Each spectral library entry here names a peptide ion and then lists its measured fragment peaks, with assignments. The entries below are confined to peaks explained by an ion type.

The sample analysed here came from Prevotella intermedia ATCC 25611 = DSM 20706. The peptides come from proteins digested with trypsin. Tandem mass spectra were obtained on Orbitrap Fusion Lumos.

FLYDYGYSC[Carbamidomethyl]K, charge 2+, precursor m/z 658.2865
120.080 100 imm F
129.102 38 y1-H2O+
130.086 16 y1-NH3+
136.075 61 imm Y
147.112 26 y1+
233.165 94 a2+
251.102 4 int. YS
261.159 23 b2+
279.098 5 int. YD
307.143 21 y2+
336.119 11 int. DYG
394.175 32 y3+
557.237 9 y4+
614.260 22 y5+
777.324 33 y6+
892.351 29 y7+
1055.414 56 y8+
1168.495 5 y9+
Confidence: high, 99%

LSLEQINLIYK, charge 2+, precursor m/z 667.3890
129.102 52 y1-H2O+
130.086 22 y1-NH3+
136.075 38 imm Y
147.113 48 y1+
173.128 95 a2+
183.113 27 b2-H2O+
201.123 100 b2+
215.139 33 int. LE-CO
228.134 32 int. IN
243.134 37 int. LE
296.197 51 b3-H2O+
310.176 83 y2+
341.219 50 int. INL
371.193 23 int. LEQ
423.261 31 y3+
650.388 55 y5+
763.472 49 y6+
874.506 25 y7-NH3+
891.531 53 y7+
1020.574 65 y8+
1133.657 23 y9+
1220.689 27 y10+
1221.693 31 y10+ M+1
Confidence: high, 99%